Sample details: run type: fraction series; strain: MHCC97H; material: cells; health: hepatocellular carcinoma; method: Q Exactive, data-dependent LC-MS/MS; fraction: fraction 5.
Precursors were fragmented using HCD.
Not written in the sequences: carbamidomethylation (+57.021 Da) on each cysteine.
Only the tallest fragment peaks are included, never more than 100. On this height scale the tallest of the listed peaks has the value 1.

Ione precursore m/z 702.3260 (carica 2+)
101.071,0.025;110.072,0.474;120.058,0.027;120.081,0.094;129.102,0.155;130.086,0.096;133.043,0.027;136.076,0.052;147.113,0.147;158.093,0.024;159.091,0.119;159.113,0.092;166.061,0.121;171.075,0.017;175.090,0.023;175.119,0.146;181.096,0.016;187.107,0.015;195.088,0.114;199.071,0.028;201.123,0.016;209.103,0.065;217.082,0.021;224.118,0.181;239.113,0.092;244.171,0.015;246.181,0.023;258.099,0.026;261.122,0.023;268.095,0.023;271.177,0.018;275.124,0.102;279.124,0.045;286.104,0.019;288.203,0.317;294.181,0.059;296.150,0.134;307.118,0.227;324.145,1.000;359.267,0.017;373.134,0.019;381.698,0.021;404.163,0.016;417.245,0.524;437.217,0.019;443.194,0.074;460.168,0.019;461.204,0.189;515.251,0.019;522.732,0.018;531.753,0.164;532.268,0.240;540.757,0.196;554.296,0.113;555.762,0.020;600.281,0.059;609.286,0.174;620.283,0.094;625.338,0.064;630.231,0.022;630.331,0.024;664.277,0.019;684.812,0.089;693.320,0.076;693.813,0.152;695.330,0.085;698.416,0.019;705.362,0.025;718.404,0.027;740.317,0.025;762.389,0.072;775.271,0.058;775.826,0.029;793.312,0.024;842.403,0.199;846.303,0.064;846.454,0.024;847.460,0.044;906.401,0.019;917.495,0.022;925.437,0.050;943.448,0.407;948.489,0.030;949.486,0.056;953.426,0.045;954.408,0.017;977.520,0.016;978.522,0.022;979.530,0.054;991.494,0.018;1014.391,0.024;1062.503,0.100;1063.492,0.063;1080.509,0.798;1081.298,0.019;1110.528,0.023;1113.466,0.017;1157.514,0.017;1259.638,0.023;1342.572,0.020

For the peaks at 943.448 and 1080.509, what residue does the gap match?
With a residue mass of 137.059, histidine (H) matches the gap of 137.061.

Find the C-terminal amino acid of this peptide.
R, that is, arginine.

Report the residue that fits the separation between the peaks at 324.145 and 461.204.
Difference 137.059, in line with histidine (H) (residue mass 137.059).

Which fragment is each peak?
110.072 H immonium
120.081 F immonium
136.076 Y immonium
158.093 y1-NH3
159.091 W immonium
175.119 y1
239.113 HT internal
271.177 y2-NH3
275.124 HH internal
288.203 y2
296.150 a2
324.145 b2
417.245 y3
443.194 b3-H2O
461.204 b3
515.251 y4-NH3
531.753 y8-H2O++
532.268 y4
540.757 y8++
600.281 y9-H2O++
609.286 y9++
693.320 parent-H2O++
693.813 parent-NH3++
695.330 y5
842.403 y6
925.437 y7-H2O
943.448 y7
1062.503 y8-H2O
1063.492 y8-NH3
1080.509 y8

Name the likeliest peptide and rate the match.
  WHHTFYN[+0.9840]ELR 99%

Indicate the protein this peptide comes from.
Actin, cytoplasmic 2 (ACTG1, P63261), residues 86 to 95 (not unique: other genes encoding it, 8).